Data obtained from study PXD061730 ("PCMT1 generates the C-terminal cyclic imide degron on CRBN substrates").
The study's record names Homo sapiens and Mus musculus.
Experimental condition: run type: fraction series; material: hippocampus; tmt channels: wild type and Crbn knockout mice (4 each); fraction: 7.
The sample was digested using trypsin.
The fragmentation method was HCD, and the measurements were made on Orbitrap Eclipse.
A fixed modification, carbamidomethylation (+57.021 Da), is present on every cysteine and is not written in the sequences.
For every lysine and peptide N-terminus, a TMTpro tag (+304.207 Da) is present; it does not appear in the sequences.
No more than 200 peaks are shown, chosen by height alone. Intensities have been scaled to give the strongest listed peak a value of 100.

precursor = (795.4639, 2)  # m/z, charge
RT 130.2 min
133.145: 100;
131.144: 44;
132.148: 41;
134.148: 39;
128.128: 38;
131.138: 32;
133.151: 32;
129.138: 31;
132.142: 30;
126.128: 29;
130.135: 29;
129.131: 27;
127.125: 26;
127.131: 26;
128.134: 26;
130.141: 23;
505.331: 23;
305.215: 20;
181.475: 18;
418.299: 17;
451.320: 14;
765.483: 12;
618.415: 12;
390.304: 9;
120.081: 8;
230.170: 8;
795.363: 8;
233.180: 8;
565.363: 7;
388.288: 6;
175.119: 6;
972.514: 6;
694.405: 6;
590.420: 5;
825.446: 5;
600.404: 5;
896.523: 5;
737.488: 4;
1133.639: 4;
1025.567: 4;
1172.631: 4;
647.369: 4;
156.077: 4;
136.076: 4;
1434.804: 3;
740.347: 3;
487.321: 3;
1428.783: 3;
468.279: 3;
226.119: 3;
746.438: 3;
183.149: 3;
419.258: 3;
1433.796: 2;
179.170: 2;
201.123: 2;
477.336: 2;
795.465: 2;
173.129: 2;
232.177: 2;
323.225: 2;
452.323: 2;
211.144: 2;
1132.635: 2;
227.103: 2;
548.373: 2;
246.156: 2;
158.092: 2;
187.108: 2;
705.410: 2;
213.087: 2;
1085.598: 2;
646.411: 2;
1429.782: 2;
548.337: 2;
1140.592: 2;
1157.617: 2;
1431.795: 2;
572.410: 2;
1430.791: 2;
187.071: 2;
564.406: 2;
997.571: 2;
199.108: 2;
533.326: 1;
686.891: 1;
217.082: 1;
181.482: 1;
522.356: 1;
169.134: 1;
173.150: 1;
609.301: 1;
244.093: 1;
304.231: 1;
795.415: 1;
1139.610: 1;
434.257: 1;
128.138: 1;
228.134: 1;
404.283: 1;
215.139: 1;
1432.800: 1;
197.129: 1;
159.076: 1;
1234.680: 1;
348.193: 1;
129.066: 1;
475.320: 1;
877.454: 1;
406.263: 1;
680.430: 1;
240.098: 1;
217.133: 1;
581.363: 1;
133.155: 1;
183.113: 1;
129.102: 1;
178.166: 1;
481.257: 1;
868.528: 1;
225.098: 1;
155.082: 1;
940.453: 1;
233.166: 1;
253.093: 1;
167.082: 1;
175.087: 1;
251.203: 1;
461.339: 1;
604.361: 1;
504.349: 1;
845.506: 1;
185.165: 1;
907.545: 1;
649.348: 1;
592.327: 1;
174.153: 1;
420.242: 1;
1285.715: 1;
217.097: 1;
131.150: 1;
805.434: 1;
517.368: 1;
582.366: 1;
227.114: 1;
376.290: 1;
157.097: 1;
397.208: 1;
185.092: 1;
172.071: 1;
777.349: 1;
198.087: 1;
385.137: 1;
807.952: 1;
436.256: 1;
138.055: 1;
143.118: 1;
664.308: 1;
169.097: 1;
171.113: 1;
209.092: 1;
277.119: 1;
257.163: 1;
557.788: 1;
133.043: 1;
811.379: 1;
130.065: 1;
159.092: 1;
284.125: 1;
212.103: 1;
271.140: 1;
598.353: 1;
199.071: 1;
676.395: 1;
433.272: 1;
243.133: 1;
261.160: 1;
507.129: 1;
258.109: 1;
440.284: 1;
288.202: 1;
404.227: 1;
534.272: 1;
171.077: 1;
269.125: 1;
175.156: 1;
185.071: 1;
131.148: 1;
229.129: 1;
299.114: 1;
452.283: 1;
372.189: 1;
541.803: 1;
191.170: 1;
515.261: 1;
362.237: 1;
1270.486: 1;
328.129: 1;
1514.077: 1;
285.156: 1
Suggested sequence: LSIFMENK
Posterior probability: 99%
Competing matches: none close
Modifications: only the fixed ones
Monoisotopic mass: 1588.9144 Da
Share of listed intensity explained: 77%
Cleavages seen: 7 of 7
Marked peaks: 133.145 [reporter], 131.144 [reporter], 132.148 [reporter], 134.148 [reporter], 128.128 [reporter], 131.138 [reporter], 133.151 [reporter], 129.138 [reporter], 132.142 [reporter], 126.128 [reporter], 130.135 [reporter], 129.131 [reporter], 127.125 [reporter], 127.131 [reporter], 128.134 [reporter], 130.141 [reporter], 505.331 [b2], 305.215 [whole tag], 418.299 [b1], 451.320 [y1], 765.483 [b4], 618.415 [b3], 390.304 [a1], 120.081 [imm F], 565.363 [y2], 972.514 [y5], 694.405 [y3], 590.420 [a3], 825.446 [y4], 600.404 [b3-H2O], 896.523 [b5], 737.488 [a4], 1025.567 [b6], 1172.631 [y7], 487.321 [b2-H2O], 201.123 [int. SI], 477.336 [a2], 795.465 [p²⁺], 173.129 [int. SI-CO], 452.323 [y1 iso1], 1085.598 [y6], 548.337 [y2-NH3], 997.571 [a6], 244.093 [int. EN], 1139.610 [b7], 128.138 [reporter], 348.193 [int. SIF], 133.155 [reporter], 183.113 [int. SI-H2O], 868.528 [a5], 233.166 [int. IF-CO], 131.150 [reporter], 676.395 [y3-H2O], 261.160 [int. IF], 131.148 [reporter]